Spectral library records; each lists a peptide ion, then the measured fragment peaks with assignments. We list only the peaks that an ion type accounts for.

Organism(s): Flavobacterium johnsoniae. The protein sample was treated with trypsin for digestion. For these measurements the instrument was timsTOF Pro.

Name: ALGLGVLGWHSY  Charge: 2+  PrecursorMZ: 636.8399
242.150,16% (b3)
327.237,5% (a4)
341.218,6% (internal LGLG)
355.235,9% (b4)
381.683,8% (y6^2+)
388.167,7% (y3-18)
406.177,46% (y3)
574.240,8% (y4-18)
592.261,17% (y4)
627.843,18% (prec-18^2+)
631.266,7% (y5-18)
649.278,100% (y5)
762.364,100% (y6)
843.408,5% (y7-18)
861.426,22% (y7)
918.450,99% (y8)
1031.532,16% (y9)
1088.546,71% (y10)
1091.584,9% (b11)
Chance of being right: 99%

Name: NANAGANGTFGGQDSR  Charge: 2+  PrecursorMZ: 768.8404
300.132,25% (b3)
354.138,15% (b4-17)
411.160,17% (b5-17)
481.207,12% (b6-18)
482.203,27% (b6-17)
499.226,17% (b6)
505.232,20% (y4)
583.773,11% (y12^2+)
596.249,21% (b7-17)
613.270,9% (b7)
619.281,87% (y6)
653.256,12% (b8-17)
667.285,11% (y14-18^2+)
766.344,54% (y7)
924.422,70% (y9)
1038.462,100% (y10)
1091.469,56% (y11-18)
1109.500,84% (y11)
1166.514,25% (y12)
1237.580,13% (y13)
1351.598,62% (y14)
1422.650,42% (y15)
Chance of being right: 99%

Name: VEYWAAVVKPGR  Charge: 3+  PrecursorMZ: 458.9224
229.118,2% (b2)
322.153,17% (internal YW-28)
329.192,3% (y3)
350.150,11% (internal YW)
363.737,4% (y7^2+)
421.186,9% (internal YWA)
428.231,2% (internal WAAV)
440.259,3% (y4-17)
457.282,26% (y4)
479.194,2% (internal EYW)
539.329,2% (y5-17)
550.230,7% (internal EYWA)
556.357,43% (y5)
573.823,3% (y10^2+)
655.425,39% (y6)
720.332,8% (b6)
726.461,68% (y7)
780.469,8% (y8-17)
797.499,100% (y8)
983.590,44% (y9)
Chance of being right: 99%

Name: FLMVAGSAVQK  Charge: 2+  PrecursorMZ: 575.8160
233.167,13% (a2)
261.162,49% (b2)
374.246,13% (y3)
392.198,2% (b3)
445.273,17% (y4)
532.317,9% (y5)
589.329,80% (y6)
643.338,12% (y7-17)
660.367,100% (y7)
759.438,63% (y8)
873.437,11% (y9-17)
890.483,90% (y9)
1150.632,32% (prec)
Chance of being right: 99%

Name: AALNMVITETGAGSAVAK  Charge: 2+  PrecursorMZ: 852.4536
345.158,3% (internal NMV)
353.182,3% (b4-17)
370.210,21% (b4)
458.246,8% (internal LNMV)
484.229,20% (b5-17)
501.251,48% (b5)
572.323,27% (a6)
582.318,9% (b6-18)
583.295,3% (b6-17)
600.319,40% (b6)
603.342,10% (y7)
660.373,19% (y8)
713.407,12% (b7)
743.416,3% (y9-18)
761.416,44% (y9)
781.430,3% (y16^2+)
814.447,4% (b8)
843.933,9% (prec-17^2+)
890.464,32% (y10)
926.467,12% (b9-17)
973.487,5% (y11-18)
991.505,68% (y11)
1087.560,3% (y12-17)
1104.588,100% (y12)
1172.596,4% (b12)
1203.664,31% (y13)
Chance of being right: 99%